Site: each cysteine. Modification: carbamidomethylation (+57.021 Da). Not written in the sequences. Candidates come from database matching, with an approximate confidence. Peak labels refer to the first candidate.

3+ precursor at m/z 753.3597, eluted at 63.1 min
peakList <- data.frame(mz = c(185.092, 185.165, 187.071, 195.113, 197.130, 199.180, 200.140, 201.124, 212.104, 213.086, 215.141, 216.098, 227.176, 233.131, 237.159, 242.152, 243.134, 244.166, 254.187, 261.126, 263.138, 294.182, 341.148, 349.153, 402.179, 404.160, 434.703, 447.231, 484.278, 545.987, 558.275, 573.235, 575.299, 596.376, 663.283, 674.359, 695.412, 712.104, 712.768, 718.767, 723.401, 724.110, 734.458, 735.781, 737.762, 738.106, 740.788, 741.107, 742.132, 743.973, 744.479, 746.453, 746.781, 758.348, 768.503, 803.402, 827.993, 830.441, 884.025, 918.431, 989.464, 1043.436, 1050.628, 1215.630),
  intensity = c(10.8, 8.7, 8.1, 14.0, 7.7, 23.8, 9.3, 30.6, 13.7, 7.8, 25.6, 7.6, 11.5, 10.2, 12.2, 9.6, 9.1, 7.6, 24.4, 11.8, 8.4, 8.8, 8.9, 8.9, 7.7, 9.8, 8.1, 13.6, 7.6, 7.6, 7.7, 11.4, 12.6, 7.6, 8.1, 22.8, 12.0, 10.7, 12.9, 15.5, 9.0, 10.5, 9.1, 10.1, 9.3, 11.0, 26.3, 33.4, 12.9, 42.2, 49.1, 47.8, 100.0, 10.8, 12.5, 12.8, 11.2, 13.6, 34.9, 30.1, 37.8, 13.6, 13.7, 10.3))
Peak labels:
- 447.231: y5+
- 575.299: y6+ +Q
- 674.359: y7+ +V
- 803.402: y8+ +E
- 918.431: y9+ +D
- 989.464: y10+ +A
- 1215.630: y12+ +LI
- 1043.436: b9+
Possible identities:
1) ALCDEHGIM[Oxidation]LIADEVQSGAGR, 90%
Calculated monoisotopic mass: 2257.0467 Da | Bonds covered: 7 of 20 | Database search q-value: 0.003

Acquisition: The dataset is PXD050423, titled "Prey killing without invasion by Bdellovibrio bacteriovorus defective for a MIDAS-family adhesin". Experimental condition: organism: Escherichia coli prey with Bdellovibrio bacteriovorus predator; strain: B. bacteriovorus HD100 Δbd0875 on E. coli S17-1; material: empty bdelloplasts enriched by Percoll gradient; genotype: predator deletion of bd0875 (MIDAS adhesin). Digestion of the proteins employed trypsin. Peptides were fragmented with HCD and the spectra were recorded on Q Exactive.